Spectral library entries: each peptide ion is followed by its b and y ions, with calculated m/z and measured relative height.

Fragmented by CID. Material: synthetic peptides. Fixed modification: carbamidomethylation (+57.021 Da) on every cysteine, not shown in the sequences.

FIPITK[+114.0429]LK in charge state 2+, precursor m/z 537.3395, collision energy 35
mz:261.160 ab:12 (b_2)
mz:407.745 ab:100 (b_6^2)
mz:603.382 ab:3 (y_4)
mz:813.519 ab:42 (y_6)
mz:814.482 ab:15 (b_6)

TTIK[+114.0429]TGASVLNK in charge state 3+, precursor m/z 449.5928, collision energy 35
mz:147.113 ab:1 (y_1)
mz:203.103 ab:17 (b_2)
mz:237.158 ab:2 (y_4^2)
mz:261.156 ab:3 (y_2)
mz:279.666 ab:2 (b_4^2)
mz:280.674 ab:6 (y_5^2)
mz:316.187 ab:7 (b_3)
mz:330.190 ab:5 (b_5^2)
mz:344.703 ab:6 (y_7^2)
mz:358.701 ab:5 (b_6^2)
mz:374.240 ab:25 (y_3)
mz:394.219 ab:15 (b_7^2)
mz:395.227 ab:8 (y_8^2)
mz:437.735 ab:94 (b_8^2)
mz:473.308 ab:12 (y_4)
mz:487.269 ab:8 (b_9^2)
mz:516.296 ab:19 (y_9^2)
mz:543.811 ab:4 (b_10^2)
mz:558.325 ab:3 (b_4)
mz:560.340 ab:59 (y_5)
mz:572.838 ab:100 (y_10^2)
mz:600.833 ab:2 (b_11^2)
mz:623.362 ab:5 (y_11^2)
mz:631.377 ab:5 (y_6)
mz:659.372 ab:3 (b_5)
mz:688.399 ab:10 (y_7)
mz:716.394 ab:2 (b_6)
mz:787.431 ab:3 (b_7)
mz:789.446 ab:2 (y_8)

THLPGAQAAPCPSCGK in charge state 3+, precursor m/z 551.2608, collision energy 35
mz:353.188 ab:2 (b_7^2)
mz:388.706 ab:21 (b_8^2)
mz:403.170 ab:40 (y_7^2)
mz:424.225 ab:100 (b_9^2)
mz:438.689 ab:5 (y_8^2)
mz:472.751 ab:1 (b_10^2)
mz:474.207 ab:2 (y_9^2)
mz:538.237 ab:2 (y_10^2)
mz:705.368 ab:1 (b_7)
mz:708.280 ab:1 (y_6)
mz:724.824 ab:2 (b_14^2)
mz:776.405 ab:4 (b_8)
mz:805.333 ab:66 (y_7)
mz:847.442 ab:19 (b_9)
mz:876.370 ab:2 (y_8)
mz:947.407 ab:1 (y_9)

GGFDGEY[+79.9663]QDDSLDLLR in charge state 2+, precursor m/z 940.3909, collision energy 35
mz:288.203 ab:8 (y_2)
mz:377.146 ab:13 (b_4)
mz:401.287 ab:38 (y_3)
mz:434.167 ab:4 (b_5)
mz:473.746 ab:1 (y_8^2)
mz:516.314 ab:51 (y_4)
mz:563.210 ab:9 (b_6)
mz:629.398 ab:30 (y_5)
mz:659.290 ab:3 (y_10^2)
mz:716.430 ab:80 (y_6)
mz:723.811 ab:4 (y_11^2)
mz:752.322 ab:38 (y_12^2)
mz:806.239 ab:22 (b_7)
mz:809.835 ab:45 (y_13^2)
mz:831.457 ab:53 (y_7)
mz:883.369 ab:37 (y_14^2)
mz:911.880 ab:19 (y_15^2)
mz:946.484 ab:32 (y_8)
mz:1049.325 ab:27 (b_9)
mz:1074.543 ab:72 (y_9)
mz:1164.352 ab:33 (b_10)
mz:1251.384 ab:7 (b_11)
mz:1317.572 ab:100 (y_10)
mz:1364.468 ab:18 (b_12)
mz:1446.615 ab:14 (y_11)
mz:1479.495 ab:26 (b_13)
mz:1503.636 ab:51 (y_12)
mz:1592.579 ab:12 (b_14)
mz:1618.663 ab:4 (y_13)
mz:1705.663 ab:23 (b_15)

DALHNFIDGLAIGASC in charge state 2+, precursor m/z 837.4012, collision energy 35
mz:266.081 ab:14 (y_2)
mz:337.118 ab:3 (y_3)
mz:394.139 ab:34 (y_4)
mz:437.214 ab:2 (b_4)
mz:507.223 ab:30 (y_5)
mz:548.775 ab:2 (b_10^2)
mz:551.257 ab:2 (b_5)
mz:578.260 ab:45 (y_6)
mz:584.293 ab:5 (b_11^2)
mz:640.835 ab:4 (b_12^2)
mz:669.346 ab:8 (b_13^2)
mz:691.344 ab:12 (y_7)
mz:698.326 ab:8 (b_6)
mz:704.865 ab:8 (b_14^2)
mz:744.369 ab:4 (y_14^2)
mz:748.366 ab:26 (y_8)
mz:779.888 ab:8 (y_15^2)
mz:811.410 ab:25 (b_7)
mz:863.393 ab:15 (y_9)
mz:926.437 ab:14 (b_8)
mz:976.477 ab:6 (y_10)
mz:983.458 ab:3 (b_9)
mz:1096.542 ab:67 (b_10)
mz:1123.545 ab:2 (y_11)
mz:1167.579 ab:50 (b_11)
mz:1237.588 ab:1 (y_12)
mz:1280.663 ab:100 (b_12)
mz:1337.685 ab:6 (b_13)
mz:1408.722 ab:30 (b_14)
mz:1495.754 ab:6 (b_15)

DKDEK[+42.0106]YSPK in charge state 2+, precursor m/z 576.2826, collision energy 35
mz:244.166 ab:21 (y_2)
mz:244.603 ab:2 (b_4^2)
mz:331.198 ab:15 (y_3)
mz:332.687 ab:2 (y_5^2)
mz:359.156 ab:10 (b_3)
mz:488.199 ab:5 (b_4)
mz:494.261 ab:13 (y_4)
mz:518.769 ab:69 (y_8^2)
mz:658.304 ab:7 (b_5)
mz:664.366 ab:20 (y_5)
mz:793.409 ab:30 (y_6)
mz:821.368 ab:12 (b_6)
mz:908.436 ab:100 (y_7)
mz:1005.452 ab:2 (b_8)

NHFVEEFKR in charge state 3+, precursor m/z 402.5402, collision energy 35
mz:175.119 ab:9 (y_1)
mz:225.645 ab:51 (y_3^2)
mz:252.109 ab:18 (b_2)
mz:290.166 ab:10 (y_4^2)
mz:303.214 ab:11 (y_2)
mz:314.148 ab:1 (b_5^2)
mz:354.687 ab:4 (y_5^2)
mz:378.669 ab:3 (b_6^2)
mz:404.222 ab:3 (y_6^2)
mz:450.282 ab:15 (y_3)
mz:477.756 ab:100 (y_7^2)
mz:498.246 ab:8 (b_4)
mz:516.251 ab:3 (b_8^2)
mz:546.285 ab:8 (y_8^2)
mz:579.325 ab:9 (y_4)
mz:627.289 ab:8 (b_5)
mz:708.367 ab:9 (y_5)
mz:756.331 ab:6 (b_6)